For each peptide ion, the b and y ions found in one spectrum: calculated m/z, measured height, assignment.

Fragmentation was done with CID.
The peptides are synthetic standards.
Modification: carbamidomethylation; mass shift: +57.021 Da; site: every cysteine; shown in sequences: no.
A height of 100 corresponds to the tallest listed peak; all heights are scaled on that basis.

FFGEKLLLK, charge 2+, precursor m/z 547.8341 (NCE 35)
260.197; 6 y2
295.144; 13 b2
352.166; 4 b3
373.281; 4 y3
400.766; 21 y7^2+
474.781; 52 b8^2+
481.208; 4 b4
486.365; 8 y4
609.303; 2 b5
614.460; 13 y5
722.387; 5 b6
743.503; 5 y6
800.524; 100 y7
835.471; 13 b7
947.592; 6 y8
948.555; 25 b8

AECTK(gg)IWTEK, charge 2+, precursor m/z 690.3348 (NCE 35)
201.087; 2 b2
276.155; 4 y2
352.655; 3 b5^2+
361.118; 8 b3
377.203; 27 y3
462.165; 3 b4
563.282; 62 y4
590.295; 100 y8^2+
617.282; 8 b9^2+
654.816; 4 y9^2+
676.366; 44 y5
704.303; 11 b5
817.387; 32 b6
918.504; 22 y6
1003.467; 24 b7
1019.552; 24 y7
1104.514; 8 b8
1179.583; 12 y8
1233.557; 8 b9

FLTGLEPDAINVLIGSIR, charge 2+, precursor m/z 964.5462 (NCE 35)
375.235; 2 y3
432.257; 13 y4
532.313; 14 b5
545.341; 4 y5
634.372; 8 y12^2+
658.425; 15 y6
661.356; 17 b6
755.435; 2 y14^2+
757.493; 4 y7
758.408; 11 b7
834.470; 20 y16^2+
871.536; 14 y8
873.435; 2 b8
891.012; 10 y17^2+
944.472; 6 b9
984.620; 6 y9
1055.657; 5 y10
1057.556; 8 b10
1170.684; 4 y11
1267.737; 100 y12
1270.668; 7 b12
1383.752; 10 b13
1396.779; 26 y13
1496.836; 10 b14
1553.857; 2 b15
1566.885; 6 y15
1640.889; 2 b16

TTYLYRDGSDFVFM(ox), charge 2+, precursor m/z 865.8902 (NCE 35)
313.122; 49 y2
366.166; 3 b3
412.190; 11 y3
479.250; 3 b4
559.258; 15 y4
586.765; 2 b10^2+
642.313; 3 b5
660.299; 4 b11^2+
674.285; 6 y5
683.311; 4 y11^2+
709.833; 10 b12^2+
761.317; 15 y6
764.842; 25 y12^2+
783.367; 24 b13^2+
798.414; 23 b6
815.366; 2 y13^2+
818.339; 7 y7
913.441; 9 b7
933.366; 18 y8
970.463; 16 b8
1057.495; 13 b9
1089.467; 13 y9
1172.522; 25 b10
1252.530; 16 y10
1319.590; 28 b11
1365.614; 5 y11
1418.659; 100 b12
1528.678; 2 y12
1565.727; 23 b13